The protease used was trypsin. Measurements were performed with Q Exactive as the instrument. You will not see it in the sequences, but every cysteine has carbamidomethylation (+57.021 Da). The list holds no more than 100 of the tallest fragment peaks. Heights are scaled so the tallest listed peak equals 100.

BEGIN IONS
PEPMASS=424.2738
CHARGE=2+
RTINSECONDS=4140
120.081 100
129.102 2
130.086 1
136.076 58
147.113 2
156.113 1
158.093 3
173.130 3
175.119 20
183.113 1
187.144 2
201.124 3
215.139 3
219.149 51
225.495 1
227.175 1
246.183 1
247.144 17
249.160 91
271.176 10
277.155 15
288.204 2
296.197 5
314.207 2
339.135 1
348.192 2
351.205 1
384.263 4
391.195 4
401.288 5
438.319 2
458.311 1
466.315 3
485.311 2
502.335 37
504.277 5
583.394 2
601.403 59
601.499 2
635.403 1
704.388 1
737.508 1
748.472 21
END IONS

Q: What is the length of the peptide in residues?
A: The peptide is 7 residues long.

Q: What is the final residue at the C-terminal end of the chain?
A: It is arginine (R).

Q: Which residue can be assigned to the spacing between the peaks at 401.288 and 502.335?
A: A residue mass of 101.048, that of threonine (T), matches the observed gap of 101.047.

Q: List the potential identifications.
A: VFVTILR
P(correct): 99%

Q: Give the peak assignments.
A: F immonium = 120.081 | y5 = 601.403 | a2 = 219.149 | y4 = 502.335 | y6 = 748.472 | y1 = 175.119 | b2 = 247.144 | y2-NH3 = 271.176 | int. VTI-H2O = 296.197 | y3 = 401.288 | y3-NH3 = 384.263 | int. VT = 201.124 | int. TI = 215.139 | y1-NH3 = 158.093 | int. VT-CO = 173.130 | y2 = 288.204 | y5-H2O = 583.394 | int. TI-CO = 187.144 | int. FVT = 348.192 | y4-NH3 = 485.311 | int. VTI = 314.207 | int. IL = 227.175 | int. VT-H2O = 183.113